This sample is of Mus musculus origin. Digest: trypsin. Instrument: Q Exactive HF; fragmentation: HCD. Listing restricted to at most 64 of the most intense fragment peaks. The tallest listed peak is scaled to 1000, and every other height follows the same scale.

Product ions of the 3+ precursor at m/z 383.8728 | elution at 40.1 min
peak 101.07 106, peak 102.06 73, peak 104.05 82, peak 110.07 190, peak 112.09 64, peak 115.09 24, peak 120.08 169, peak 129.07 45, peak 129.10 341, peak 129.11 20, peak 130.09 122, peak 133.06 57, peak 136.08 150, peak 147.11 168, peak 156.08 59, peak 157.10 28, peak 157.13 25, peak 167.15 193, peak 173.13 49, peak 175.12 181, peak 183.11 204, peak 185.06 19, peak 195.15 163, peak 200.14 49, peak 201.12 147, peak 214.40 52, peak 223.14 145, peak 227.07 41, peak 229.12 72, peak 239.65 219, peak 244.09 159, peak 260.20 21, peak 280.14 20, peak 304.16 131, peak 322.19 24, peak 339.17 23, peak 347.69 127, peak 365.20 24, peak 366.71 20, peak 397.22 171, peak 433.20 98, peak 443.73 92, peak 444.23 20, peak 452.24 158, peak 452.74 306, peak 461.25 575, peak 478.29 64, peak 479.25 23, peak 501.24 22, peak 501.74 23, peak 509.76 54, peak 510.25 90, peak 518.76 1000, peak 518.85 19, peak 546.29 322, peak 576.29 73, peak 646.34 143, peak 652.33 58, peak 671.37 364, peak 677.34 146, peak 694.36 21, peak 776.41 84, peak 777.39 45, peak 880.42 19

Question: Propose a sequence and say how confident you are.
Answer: LDQVTDRFR - 0.99

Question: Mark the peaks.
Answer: 101.07 [Imm-Q], 112.09 [Imm-R-NH3], 120.08 [Imm-F], 129.11 [Imm-R], 175.12 [y1], 201.12 [a2], 229.12 [b2], 239.65 [y3++], 244.09 [DQ internal], 322.19 [y2], 347.69 [y5++], 397.22 [y6++], 452.24 [y7-H2O++], 452.74 [y7-NH3++], 461.25 [y7++], 478.29 [y3], 479.25 [b8-H2O++], 509.76 [y8-H2O++], 510.25 [y8-NH3++], 518.76 [y8++], 576.29 [y4-NH3], 677.34 [y5-NH3], 694.36 [y5], 776.41 [y6-NH3]